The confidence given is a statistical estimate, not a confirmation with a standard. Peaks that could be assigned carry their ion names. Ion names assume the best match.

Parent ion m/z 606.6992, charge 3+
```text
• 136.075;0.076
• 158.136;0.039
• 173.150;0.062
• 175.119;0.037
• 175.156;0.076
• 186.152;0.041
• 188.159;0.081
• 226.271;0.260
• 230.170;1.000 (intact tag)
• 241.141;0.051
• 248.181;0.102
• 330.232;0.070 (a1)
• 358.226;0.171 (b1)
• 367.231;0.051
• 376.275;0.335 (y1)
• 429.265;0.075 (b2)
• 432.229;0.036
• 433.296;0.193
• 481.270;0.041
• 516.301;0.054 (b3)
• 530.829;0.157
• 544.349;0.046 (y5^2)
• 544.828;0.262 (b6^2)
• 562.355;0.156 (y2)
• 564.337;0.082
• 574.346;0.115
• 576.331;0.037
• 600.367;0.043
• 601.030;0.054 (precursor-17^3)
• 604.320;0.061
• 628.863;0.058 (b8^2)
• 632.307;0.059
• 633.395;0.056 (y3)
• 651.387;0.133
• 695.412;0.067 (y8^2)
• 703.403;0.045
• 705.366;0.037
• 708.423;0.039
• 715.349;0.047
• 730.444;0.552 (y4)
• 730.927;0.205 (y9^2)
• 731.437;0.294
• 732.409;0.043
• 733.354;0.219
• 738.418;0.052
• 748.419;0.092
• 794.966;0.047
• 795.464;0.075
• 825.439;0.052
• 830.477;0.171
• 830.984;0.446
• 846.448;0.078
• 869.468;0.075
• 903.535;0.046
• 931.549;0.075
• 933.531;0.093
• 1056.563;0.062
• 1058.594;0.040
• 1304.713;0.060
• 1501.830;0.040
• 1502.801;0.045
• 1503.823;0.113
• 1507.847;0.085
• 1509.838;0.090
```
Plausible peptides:
1. (+229.16)-QASSQK(+229.16)PAWK(+229.16) (0.99)
Mods: a TMT 6/10/11-plex tag on the N-terminus, a TMT 6/10/11-plex tag on K6 and a TMT 6/10/11-plex tag on K10
Precursor error: -0.6 ppm
Backbone bonds with an ion: 8 of 9
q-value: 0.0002
Protein's organism: Homo sapiens
Precursor neutral mass: 1817.076 Da
Order not shown by the fragments: S4-Q5

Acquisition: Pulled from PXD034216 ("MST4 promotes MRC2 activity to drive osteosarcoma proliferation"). Material from Homo sapiens was analysed. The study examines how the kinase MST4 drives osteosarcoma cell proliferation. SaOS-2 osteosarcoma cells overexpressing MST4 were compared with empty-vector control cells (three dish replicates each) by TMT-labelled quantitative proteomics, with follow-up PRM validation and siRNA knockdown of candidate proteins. Digest: trypsin. Instrument: Orbitrap Fusion; fragmentation: HCD.